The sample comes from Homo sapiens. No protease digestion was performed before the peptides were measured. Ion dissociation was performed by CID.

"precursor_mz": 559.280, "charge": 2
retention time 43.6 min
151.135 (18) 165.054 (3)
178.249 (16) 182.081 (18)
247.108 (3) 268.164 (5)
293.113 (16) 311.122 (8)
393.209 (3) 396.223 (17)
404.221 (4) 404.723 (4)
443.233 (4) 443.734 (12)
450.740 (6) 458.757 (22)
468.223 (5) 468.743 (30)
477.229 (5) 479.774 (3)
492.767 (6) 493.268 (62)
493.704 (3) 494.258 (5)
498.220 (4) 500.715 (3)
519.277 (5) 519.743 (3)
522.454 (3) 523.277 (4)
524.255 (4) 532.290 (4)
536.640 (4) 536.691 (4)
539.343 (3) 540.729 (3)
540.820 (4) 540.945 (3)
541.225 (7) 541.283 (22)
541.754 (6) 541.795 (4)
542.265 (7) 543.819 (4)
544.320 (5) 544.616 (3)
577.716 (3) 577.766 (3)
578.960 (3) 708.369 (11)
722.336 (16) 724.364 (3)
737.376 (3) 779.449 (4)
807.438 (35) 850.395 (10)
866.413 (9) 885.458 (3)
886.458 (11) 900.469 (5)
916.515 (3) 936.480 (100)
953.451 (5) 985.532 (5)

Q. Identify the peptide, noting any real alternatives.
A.
* APVQPSQVEY (firm)

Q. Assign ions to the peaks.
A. 182.081 [y(1)], 268.164 [b(3)], 293.113 [y(2)-H2O], 311.122 [y(2)], 396.223 [b(4)], 708.369 [b(7)], 722.336 [y(6)], 807.438 [b(8)], 850.395 [y(7)], 936.480 [b(9)]

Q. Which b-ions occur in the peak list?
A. b3, b4, b7, b8 and b9.